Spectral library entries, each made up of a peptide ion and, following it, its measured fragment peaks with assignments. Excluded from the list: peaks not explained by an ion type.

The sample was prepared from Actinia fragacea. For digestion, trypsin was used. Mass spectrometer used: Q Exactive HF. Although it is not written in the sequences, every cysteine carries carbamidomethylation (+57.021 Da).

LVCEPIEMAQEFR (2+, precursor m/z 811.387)
133.042 = 18.8 immonium C(cam)
175.118 = 17.7 y(1)
185.164 = 39.6 a(2)
213.158 = 13.0 b(2)
262.084 = 16.2 CE-CO internal
290.079 = 24.9 CE internal
373.191 = 13.1 b(3)
560.774 = 12.6 y(9)++
561.277 = 20.1 y(4)-H2O
650.319 = 11.6 y(5)
781.361 = 24.4 y(6)
910.402 = 22.5 y(7)
1023.491 = 17.7 y(8)
1120.537 = 100.0 y(9)
1249.579 = 14.1 y(10)
Match confidence: 99%

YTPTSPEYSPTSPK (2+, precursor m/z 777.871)
102.055 = 17.4 immonium E
129.102 = 11.1 y(1)-H2O
136.075 = 31.3 immonium Y
147.112 = 8.8 y(1)
171.112 = 47.3 TP-CO internal
181.096 = 24.4 TP-H2O internal
199.107 = 44.3 TP internal
227.102 = 10.5 PE internal
237.122 = 46.9 a(2)
244.165 = 24.7 y(2)
265.117 = 25.0 b(2)
268.128 = 66.9 PTS-H2O internal
286.138 = 27.5 PTS internal
503.245 = 35.3 y(9)++
529.294 = 30.5 y(5)
537.755 = 18.0 y(10)-H2O++
546.760 = 9.3 y(10)++
616.327 = 20.3 y(6)
645.811 = 51.8 y(12)++
908.430 = 13.4 y(8)
1005.482 = 100.0 y(9)
1092.513 = 70.4 y(10)
1193.560 = 23.7 y(11)
1290.615 = 36.5 y(12)
Match confidence: 99%

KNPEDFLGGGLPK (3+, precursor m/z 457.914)
101.107 = 2.8 a(1)
102.055 = 5.4 immonium E
115.050 = 3.1 GG internal
120.081 = 81.8 immonium F
129.102 = 31.5 y(1)-H2O
130.086 = 6.3 y(1)-NH3
143.117 = 6.7 LG-CO internal
147.112 = 17.0 y(1)
171.112 = 4.3 LG internal
172.071 = 2.3 GGG internal
226.118 = 4.4 b(2)-NH3
226.154 = 15.2 y(2)-H2O
227.102 = 3.1 PE internal
228.133 = 2.5 LGG internal
243.144 = 6.1 b(2)
244.165 = 100.0 y(2)
285.154 = 5.1 LGGG internal
321.201 = 2.9 y(7)++
342.128 = 13.9 PED internal
357.248 = 2.5 y(3)
414.268 = 5.7 y(4)
456.170 = 5.8 NPED internal
469.239 = 6.6 b(4)
471.290 = 9.7 y(5)
489.195 = 15.1 PEDF internal
528.311 = 90.3 y(6)
566.253 = 3.3 b(5)-H2O
567.237 = 3.1 b(5)-NH3
584.264 = 38.1 b(5)
641.395 = 12.7 y(7)
713.320 = 5.5 b(6)-H2O
714.306 = 17.4 b(6)-NH3
731.332 = 39.6 b(6)
Match confidence: 99%

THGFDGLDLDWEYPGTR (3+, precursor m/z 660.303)
102.055 = 5.9 immonium E
110.071 = 6.1 immonium H
120.081 = 6.4 immonium F
136.075 = 29.1 immonium Y
143.117 = 9.3 GL-CO internal
159.091 = 98.7 immonium W
171.112 = 7.5 GL internal
175.118 = 11.7 y(1)
195.087 = 7.0 HG internal
201.122 = 26.7 LD-CO internal
215.623 = 16.8 y(4)++
229.117 = 20.8 LD internal
239.113 = 21.4 b(2)
274.117 = 10.0 DW-CO internal
286.138 = 5.4 DGL internal
296.134 = 7.9 b(3)
297.154 = 4.5 y(5)++
302.113 = 10.0 DW internal
316.128 = 10.8 WE internal
333.187 = 10.0 y(3)
344.142 = 6.0 DLD internal
413.212 = 13.8 y(4)-NH3
430.239 = 91.4 y(4)
443.201 = 7.5 b(4)
446.200 = 5.6 y(7)-NH3++
558.226 = 11.9 b(5)
575.291 = 5.0 y(5)-H2O
576.273 = 5.1 y(5)-NH3
593.301 = 100.0 y(5)
615.249 = 20.8 b(6)
700.338 = 6.8 a(7)
704.332 = 10.6 y(6)-H2O
722.343 = 70.8 y(6)
728.332 = 17.8 b(7)
825.350 = 5.8 b(8)-H2O
843.359 = 61.0 b(8)
908.421 = 43.7 y(7)
956.442 = 8.3 b(9)
1023.447 = 28.1 y(8)
1053.462 = 5.1 b(10)-H2O
1071.469 = 46.3 b(10)
1257.537 = 7.1 b(11)
1386.588 = 6.5 b(12)
Match confidence: 99%